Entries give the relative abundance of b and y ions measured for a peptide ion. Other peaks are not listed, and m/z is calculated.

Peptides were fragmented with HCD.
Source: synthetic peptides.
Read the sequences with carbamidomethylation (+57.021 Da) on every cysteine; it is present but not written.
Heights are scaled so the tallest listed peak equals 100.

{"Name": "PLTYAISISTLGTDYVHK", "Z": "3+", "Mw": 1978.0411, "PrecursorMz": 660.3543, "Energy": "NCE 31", "productMz": [147.113,211.144,284.172,312.192,383.240,410.203,466.745,475.255,546.292,546.303,560.785,659.376,660.843,661.330,746.408,762.378,819.400,834.436,859.492,932.484,1033.531,1120.563,1320.679], "ab": [8,21,30,13,7,2,6,6,39,39,5,30,2,12,27,17,100,2,2,29,15,27,8], "ann": ["y1+","b2+","y2+","b3+","y3+","y7++","y8++","b4+","b5+","y4+","y10++","b6+","y12++","y5+","b7+","y6+","y7+","y15++","b8+","y8+","y9+","y10+","y12+"]}

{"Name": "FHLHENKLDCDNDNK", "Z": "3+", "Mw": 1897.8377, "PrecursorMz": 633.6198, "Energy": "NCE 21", "productMz": [147.113,261.156,285.135,398.219,453.733,490.226,497.201,510.275,535.278,561.248,567.788,618.270,664.320,682.791,705.317,751.320,765.283,807.862,819.852,876.873,880.310,993.394], "ab": [4,53,46,22,12,3,3,18,3,3,24,15,4,9,14,53,16,84,100,10,17,9], "ann": ["y1+","y2+","b2+","b3+","b7++","y4+","y8++","b8++","b4+","y9++","b9++","y10++","b5+","y11++","b11++","y12++","y6+","y13++","b13++","b14++","y7+","y8+"]}

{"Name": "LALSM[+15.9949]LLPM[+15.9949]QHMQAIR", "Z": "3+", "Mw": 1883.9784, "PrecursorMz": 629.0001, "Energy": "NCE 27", "productMz": [175.119,185.128,298.213,532.280,564.276,620.818,677.360,750.878,763.880,794.394,886.454,1127.545], "ab": [14,70,15,30,100,41,34,15,17,71,16,18], "ann": ["y1+","b2+","b3+","b5+","y9++","y10++","y11++","y12++","b13++","y13++","y15++","y9+"]}

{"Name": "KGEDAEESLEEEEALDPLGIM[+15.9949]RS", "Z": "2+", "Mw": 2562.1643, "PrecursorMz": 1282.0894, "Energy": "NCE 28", "productMz": [315.166,409.186,430.193,501.230,579.292,630.273,759.316,789.429,846.348,904.456,959.432,1017.540,1088.474,1229.568], "ab": [3,5,13,3,8,8,10,100,4,12,9,4,8,4], "ann": ["b3+","y3+","b4+","b5+","y5+","b6+","b7+","y7+","b8+","y8+","b9+","y9+","b10+","b22++"]}

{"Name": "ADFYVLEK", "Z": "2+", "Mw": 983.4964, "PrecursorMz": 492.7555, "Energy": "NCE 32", "productMz": [147.113,187.071,276.155,326.189,334.140,389.239,399.723,488.308,497.203,596.271,651.371,798.440,913.467], "ab": [35,61,46,1,18,79,9,100,2,2,98,85,33], "ann": ["y1+","b2+","y2+","y5++","b3+","y3+","y6++","y4+","b4+","b5+","y5+","y6+","y7+"]}

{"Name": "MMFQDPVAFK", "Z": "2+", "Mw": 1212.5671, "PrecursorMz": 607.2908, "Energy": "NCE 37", "productMz": [147.113,263.088,294.181,365.218,410.157,464.287,561.340,676.366,804.425,951.493,1082.534], "ab": [28,33,31,42,4,4,100,25,15,24,5], "ann": ["y1+","b2+","y2+","y3+","b3+","y4+","y5+","y6+","y7+","y8+","y9+"]}

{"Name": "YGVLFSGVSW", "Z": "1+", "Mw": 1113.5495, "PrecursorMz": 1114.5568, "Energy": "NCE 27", "productMz": [205.097,221.092,292.129,320.160,391.198,433.245,448.219,580.313,667.345,682.320,724.366,823.435,894.472,910.467,951.493], "ab": [6,12,68,76,45,42,5,45,36,55,70,100,3,38,1], "ann": ["y1+","b2+","y2+","b3+","y3+","b4+","y4+","b5+","b6+","y6+","b7+","b8+","y8+","b9+","y9+"]}

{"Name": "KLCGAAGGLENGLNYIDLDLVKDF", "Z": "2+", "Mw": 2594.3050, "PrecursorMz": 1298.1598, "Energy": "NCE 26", "productMz": [402.217,409.208,459.238,508.277,530.276,601.313,621.361,658.334,715.356,736.388,759.872,816.414,828.440,849.472,873.928,930.470,957.482,964.499,987.983,1044.525,1071.525,1077.583,1094.059,1128.547,1158.107,1177.570,1215.620,1234.112,1240.646,1241.631,1354.689,1355.674], "ab": [10,80,3,22,17,30,32,9,5,20,10,9,19,39,16,10,23,37,45,18,14,9,22,5,7,15,100,11,6,14,7,10], "ann": ["b3+","y3+","b4+","y4+","b5+","b6+","y5+","b7+","b8+","y6+","b15++","b16++","b9+","y7+","b17++","b18++","b10+","y8+","b19++","b20++","b11+","y9+","b21++","b12+","b22++","y22++","b23++","y23++","y10+","b13+","y11+","b14+"]}

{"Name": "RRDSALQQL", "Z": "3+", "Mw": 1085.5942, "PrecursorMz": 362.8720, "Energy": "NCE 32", "productMz": [132.102,214.622,258.138,293.656,313.210,350.198,414.228,428.236,478.257,515.268,586.306,699.390,827.448], "ab": [21,22,15,71,3,100,48,2,6,3,9,8,3], "ann": ["y1+","b3++","b4++","b5++","b2+","b6++","b7++","b3+","b8++","b4+","b5+","b6+","b7+"]}

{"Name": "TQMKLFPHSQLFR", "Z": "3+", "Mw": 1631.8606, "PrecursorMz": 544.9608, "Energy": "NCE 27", "productMz": [175.119,230.114,322.187,361.154,394.214,435.271,442.741,492.260,516.275,535.776,563.330,572.817,602.333,636.864,650.362,702.384,749.401,787.421,846.454,884.474,1031.542,1144.626], "ab": [13,63,3,7,10,6,38,12,25,15,12,16,6,38,56,100,14,14,3,39,12,5], "ann": ["y1+","b2+","y2+","b3+","y6++","y3+","y7++","b8++","y8++","b9++","y4+","y9++","b5+","y10++","y5+","y11++","b6+","y6+","b7+","y7+","y8+","y9+"]}